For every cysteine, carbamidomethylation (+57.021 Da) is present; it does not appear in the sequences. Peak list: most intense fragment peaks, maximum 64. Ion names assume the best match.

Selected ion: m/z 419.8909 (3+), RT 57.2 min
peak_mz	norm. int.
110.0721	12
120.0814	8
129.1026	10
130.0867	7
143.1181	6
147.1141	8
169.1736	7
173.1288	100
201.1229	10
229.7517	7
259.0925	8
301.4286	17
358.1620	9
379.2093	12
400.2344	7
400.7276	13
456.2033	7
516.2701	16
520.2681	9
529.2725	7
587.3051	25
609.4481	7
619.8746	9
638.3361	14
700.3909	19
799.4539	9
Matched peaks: y3 +FGR = 379.2093, y4 +H = 516.2701, y5 +A = 587.3051, y6 +I = 700.3909, y7 +V = 799.4539, y7++ = 400.2344, y9++ +EE = 529.2725, b2 +TV = 201.1229, y9-H2O++ = 520.2681, a2 = 173.1288, internal EE = 259.0925, internal VEE = 358.1620, imm(H) = 110.0721, imm(F) = 120.0814
Leading candidate: TVEEVIAHFGR, probability 0.99
Mods: none; Formula: C56H88N16O17; Explained intensity: 69%; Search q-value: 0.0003; Stretches of unproven order: T1-V2, F9-R11

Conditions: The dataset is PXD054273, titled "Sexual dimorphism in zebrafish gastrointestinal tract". The biological source of the sample is Danio rerio. Experimental condition: material: gastrointestinal tract. Digested with trypsin. Precursors were fragmented using HCD; instrument: Q Exactive HF.